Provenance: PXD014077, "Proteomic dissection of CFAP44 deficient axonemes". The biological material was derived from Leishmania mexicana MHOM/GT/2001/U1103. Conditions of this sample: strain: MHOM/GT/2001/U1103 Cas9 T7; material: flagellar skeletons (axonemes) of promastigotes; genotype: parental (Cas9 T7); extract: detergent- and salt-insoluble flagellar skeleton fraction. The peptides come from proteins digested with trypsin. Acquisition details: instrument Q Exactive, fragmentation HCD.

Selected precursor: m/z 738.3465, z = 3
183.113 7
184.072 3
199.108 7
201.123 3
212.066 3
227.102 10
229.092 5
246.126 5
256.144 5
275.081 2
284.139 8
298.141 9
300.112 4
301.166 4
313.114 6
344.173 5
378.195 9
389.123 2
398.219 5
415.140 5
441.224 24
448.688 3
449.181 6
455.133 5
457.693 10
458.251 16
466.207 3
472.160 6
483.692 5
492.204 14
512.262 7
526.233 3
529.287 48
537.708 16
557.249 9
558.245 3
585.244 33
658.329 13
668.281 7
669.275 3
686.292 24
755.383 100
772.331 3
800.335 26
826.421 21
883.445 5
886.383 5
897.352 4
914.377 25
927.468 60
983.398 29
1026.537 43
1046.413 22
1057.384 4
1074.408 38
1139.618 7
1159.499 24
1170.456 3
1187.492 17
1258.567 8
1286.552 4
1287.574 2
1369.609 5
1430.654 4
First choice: C[Pyro-carbamidomethyl]RDGLTNNC[Carbamidomethyl]IVTAPEAPWR (prob. 0.75)
Observed mass: 2212.018 Da
Assignments: 458.25 -> y3 | 529.29 -> y4 | 658.33 -> y5 | 755.38 -> y6 | 378.20 -> y6^2 | 826.42 -> y7 | 927.47 -> y8 | 1026.54 -> y9 | 1139.62 -> y10 | 300.11 -> b2 | 415.14 -> b3 | 472.16 -> b4 | 585.24 -> b5 | 686.29 -> b6 | 800.34 -> b7 | 914.38 -> b8 | 457.69 -> b8^2 | 1074.41 -> b9 | 537.71 -> b9^2 | 1187.49 -> b10 | 1286.55 -> b11 | 344.17 -> y2-NH3 | 441.22 -> y3-NH3 | 512.26 -> y4-NH3 | 455.13 -> b4-NH3 | 668.28 -> b6-H2O | 897.35 -> b8-NH3 | 448.69 -> b8-H2O^2 | 449.18 -> b8-NH3^2 | 1057.38 -> b9-NH3 | 1170.46 -> b10-NH3 | 1369.61 -> b12-H2O | 557.25 -> a5 | 886.38 -> a8 | 1046.41 -> a9 | 1159.50 -> a10 | 1258.57 -> a11 | 183.11 -> VT-H2O internal | 199.11 -> PE-CO internal | 201.12 -> VT internal | 227.10 -> PE internal | 229.09 -> NN internal | 256.14 -> PW-CO internal | 275.08 -> NC[Carbamidomethyl] internal | 284.14 -> PW internal | 298.14 -> APE internal | 389.12 -> NNC[Carbamidomethyl] internal